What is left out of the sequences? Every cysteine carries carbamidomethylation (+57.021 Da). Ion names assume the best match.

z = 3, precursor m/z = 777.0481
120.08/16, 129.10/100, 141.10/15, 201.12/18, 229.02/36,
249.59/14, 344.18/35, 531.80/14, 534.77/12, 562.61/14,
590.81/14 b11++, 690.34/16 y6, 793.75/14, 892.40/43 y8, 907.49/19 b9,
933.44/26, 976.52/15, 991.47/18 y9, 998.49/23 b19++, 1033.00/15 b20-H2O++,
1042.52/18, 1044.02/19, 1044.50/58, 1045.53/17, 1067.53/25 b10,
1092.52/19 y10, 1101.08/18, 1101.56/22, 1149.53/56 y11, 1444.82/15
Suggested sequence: KAPPPSLTDCIGTVDSRAESID
Posterior probability: 90%
Mods: only the fixed ones
Calculated monoisotopic mass: 2328.1267 Da
Matched intensity: 33%
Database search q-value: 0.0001
Source protein: Charged multivesicular body protein 5 (CHMP5, Q9NZZ3)
Residues: 11-32
Protein's organism: Homo sapiens
Observed mass: 2328.122 Da

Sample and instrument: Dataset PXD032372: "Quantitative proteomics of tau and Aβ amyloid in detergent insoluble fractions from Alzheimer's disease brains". This sample is of Homo sapiens origin. Sample details: material: frontal cortex; clinical group: Alzheimer's disease. The protease here was Lys-N. The instrument in this experiment was Orbitrap Eclipse; ions were fragmented by HCD.